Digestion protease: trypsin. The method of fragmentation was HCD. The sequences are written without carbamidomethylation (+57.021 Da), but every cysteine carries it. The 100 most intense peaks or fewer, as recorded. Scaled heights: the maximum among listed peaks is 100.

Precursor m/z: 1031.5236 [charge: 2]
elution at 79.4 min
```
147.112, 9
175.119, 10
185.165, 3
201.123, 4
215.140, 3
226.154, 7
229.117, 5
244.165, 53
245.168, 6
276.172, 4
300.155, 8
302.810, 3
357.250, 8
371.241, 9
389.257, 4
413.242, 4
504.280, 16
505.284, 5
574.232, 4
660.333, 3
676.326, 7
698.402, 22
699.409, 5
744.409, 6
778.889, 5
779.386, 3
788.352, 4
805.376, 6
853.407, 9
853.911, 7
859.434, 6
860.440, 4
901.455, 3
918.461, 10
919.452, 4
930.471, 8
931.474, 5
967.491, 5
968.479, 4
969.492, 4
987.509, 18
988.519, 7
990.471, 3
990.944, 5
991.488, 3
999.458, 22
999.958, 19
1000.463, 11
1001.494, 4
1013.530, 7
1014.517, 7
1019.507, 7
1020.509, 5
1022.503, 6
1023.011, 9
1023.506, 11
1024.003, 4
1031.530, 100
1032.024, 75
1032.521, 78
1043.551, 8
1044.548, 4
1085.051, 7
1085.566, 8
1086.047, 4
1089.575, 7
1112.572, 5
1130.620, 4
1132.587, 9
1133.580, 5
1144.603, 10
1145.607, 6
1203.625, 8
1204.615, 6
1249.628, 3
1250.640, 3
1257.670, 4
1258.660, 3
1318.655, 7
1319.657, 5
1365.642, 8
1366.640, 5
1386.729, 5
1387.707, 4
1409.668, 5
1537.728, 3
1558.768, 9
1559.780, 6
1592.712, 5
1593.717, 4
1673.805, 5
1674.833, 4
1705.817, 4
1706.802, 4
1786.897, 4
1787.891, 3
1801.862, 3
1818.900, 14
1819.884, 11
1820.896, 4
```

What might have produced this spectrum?
KFLDGDELTLADCNLLPK
How sure: fairly high, 90%

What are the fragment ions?
147.112 [y1] | 244.165 [y2] | 357.250 [y3] | 744.409 [y6] | 859.434 [y7] | 930.471 [y8] | 1043.551 [y9] | 1144.603 [y10] | 1257.670 [y11] | 1386.729 [y12] | 1558.768 [y14] | 1673.805 [y15] | 1786.897 [y16] | 967.491 [y17(2+)] | 276.172 [b2] | 389.257 [b3] | 504.280 [b4] | 676.326 [b6] | 805.376 [b7] | 918.461 [b8] | 1019.507 [b9] | 1132.587 [b10] | 1203.625 [b11] | 1318.655 [b12] | 1592.712 [b14] | 1705.817 [b15] | 853.407 [b15(2+)] | 1818.900 [b16] | 226.154 [y2-18] | 371.241 [b3-18] | 788.352 [b7-17] | 1001.494 [b9-18] | 1801.862 [b16-17] | 1023.011 [p-17(2+)] | 1031.530 [p(2+)] | 201.123 [int LD-28] | 215.140 [int LT] | 229.117 [int LD] | 300.155 [int LAD] | 245.168 [y2+i] | 505.284 [b4+i] | 853.911 [b15(2+)+i] | 860.440 [y7+i] | 931.474 [y8+i] | 1020.509 [b9+i] | 1023.506 [p-17(2+)+i] | 1024.003 [p-17(2+)+2i] | 1032.024 [p(2+)+i] | 1032.521 [p(2+)+2i] | 1044.548 [y9+i] | 1145.607 [y10+i] | 1319.657 [b12+i] | 1559.780 [y14+i] | 1593.717 [b14+i] | 1787.891 [y16+i]

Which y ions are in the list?
y1, y2, y3, y6, y7, y8, y9, y10, y11, y12, y14, y15, y16 and y17.

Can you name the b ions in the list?
b2, b3, b4, b6, b7, b8, b9, b10, b11, b12, b14, b15 and b16.

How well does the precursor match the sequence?
Since the calculated m/z is 1031.5299, the error works out to -6.1 ppm.